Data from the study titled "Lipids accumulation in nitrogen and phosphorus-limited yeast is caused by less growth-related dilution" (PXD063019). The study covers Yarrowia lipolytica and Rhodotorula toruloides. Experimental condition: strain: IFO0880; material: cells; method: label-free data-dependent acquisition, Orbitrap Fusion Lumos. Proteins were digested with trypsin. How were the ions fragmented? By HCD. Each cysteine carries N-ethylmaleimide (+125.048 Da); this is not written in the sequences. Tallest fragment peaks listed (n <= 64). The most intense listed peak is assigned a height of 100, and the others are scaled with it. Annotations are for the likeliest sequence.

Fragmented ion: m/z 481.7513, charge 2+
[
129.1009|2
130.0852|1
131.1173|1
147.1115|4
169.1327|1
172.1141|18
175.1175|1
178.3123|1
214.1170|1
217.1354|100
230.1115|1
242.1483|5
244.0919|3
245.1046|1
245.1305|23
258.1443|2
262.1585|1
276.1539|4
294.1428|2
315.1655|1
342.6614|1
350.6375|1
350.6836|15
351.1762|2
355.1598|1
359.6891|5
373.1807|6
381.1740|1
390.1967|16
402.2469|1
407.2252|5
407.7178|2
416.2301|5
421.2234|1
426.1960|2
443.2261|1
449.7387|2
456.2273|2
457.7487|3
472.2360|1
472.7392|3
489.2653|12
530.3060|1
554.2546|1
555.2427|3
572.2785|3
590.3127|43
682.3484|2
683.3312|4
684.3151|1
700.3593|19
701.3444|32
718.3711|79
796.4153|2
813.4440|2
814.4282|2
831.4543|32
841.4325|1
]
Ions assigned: y1-H2O 129.1009; y1-NH3 130.0852; y1 147.1115; VN internal 214.1170; a2 217.1354; QT internal 230.1115; LQ internal 242.1483; NE internal 244.0919; b2 245.1305; y2-H2O 258.1443; y2 276.1539; TVN internal 315.1655; y6-H2O^2 350.6836; y6-NH3^2 351.1762; y6^2 359.6891; y3 390.1967; y7-H2O^2 407.2252; y7-NH3^2 407.7178; y7^2 416.2301; QTVN internal 443.2261; b4-H2O 456.2273; y4-NH3 472.2360; y4 489.2653; y5 590.3127; y6-H2O 700.3593; y6-NH3 701.3444; y6 718.3711; y7-H2O 813.4440; y7-NH3 814.4282; y7 831.4543
Proposed peptide: MLQTVNEK
Reliability: 0.99
Mods: none | Calculated mass: 961.4903 Da | Explained intensity: 86% | Cleavages seen: 7 of 7 | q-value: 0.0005 | Observed mass: 961.488 Da | Order taken from the database: none